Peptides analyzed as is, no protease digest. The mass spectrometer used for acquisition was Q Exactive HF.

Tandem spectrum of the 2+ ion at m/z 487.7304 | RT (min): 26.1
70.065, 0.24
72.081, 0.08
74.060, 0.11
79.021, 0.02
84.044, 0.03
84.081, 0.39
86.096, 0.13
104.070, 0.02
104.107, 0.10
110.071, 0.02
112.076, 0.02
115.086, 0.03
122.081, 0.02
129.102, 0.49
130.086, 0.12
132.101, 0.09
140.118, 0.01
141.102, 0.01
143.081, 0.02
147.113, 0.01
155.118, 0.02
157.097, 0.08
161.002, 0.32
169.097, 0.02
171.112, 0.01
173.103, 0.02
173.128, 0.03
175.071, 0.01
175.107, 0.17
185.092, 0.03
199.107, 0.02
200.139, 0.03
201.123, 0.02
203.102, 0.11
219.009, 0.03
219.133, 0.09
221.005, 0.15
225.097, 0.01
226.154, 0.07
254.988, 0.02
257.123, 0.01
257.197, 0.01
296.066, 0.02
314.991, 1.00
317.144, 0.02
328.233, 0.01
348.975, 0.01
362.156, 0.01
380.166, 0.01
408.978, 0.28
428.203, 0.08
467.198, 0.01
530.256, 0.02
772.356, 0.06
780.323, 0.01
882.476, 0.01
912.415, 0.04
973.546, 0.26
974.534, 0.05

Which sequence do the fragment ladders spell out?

The neutral mass calculated from the precursor m/z 487.7304 and charge 2+ is 973.446 Da.

y series, C-terminal end first, starting from the mass of water plus a proton (19.018):
y1 132.101: +113.083 = L/I
y2 219.133: +87.032 = S
y? 530.256: +311.123 = residues not identified by this step
y? 772.356: +242.100 = a gap that may be N + Q (this step gives no order)
Interval from the last y ion to the full peptide (MH+): 202.10 = a gap that may be A + M, or C + V, or T + T (this step gives no order)

For the b series, read from the N-terminus and start from a proton (1.007):
b2 203.102: +202.095 = a gap that may be A + M, or C + V, or T + T (this step gives no order)
b3 317.144: +114.042 = N

The complement of y 530.256 lies 128.06 from b 317.144: Q

Combined: <202.095>NQ<311.123>SL. These steps give only the mass of each gap. Any L could be I.

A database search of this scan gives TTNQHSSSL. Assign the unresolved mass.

202.095: TT, 202.095 by calculation
311.123: HSS, 311.123 by calculation
Peptide mass: 973.446 Da (calculated).

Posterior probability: 0.99
Explained peaks:
132.10 → y1
219.13 → y2
530.26 → y5
772.36 → y7
203.10 → b2
317.14 → b3
201.12 → y2-18
428.20 → y8-18^2
185.09 → b2-18
74.06 → a1
175.11 → a2
84.04 → Imm-Q-17
86.10 → Imm-L/I
110.07 → Imm-H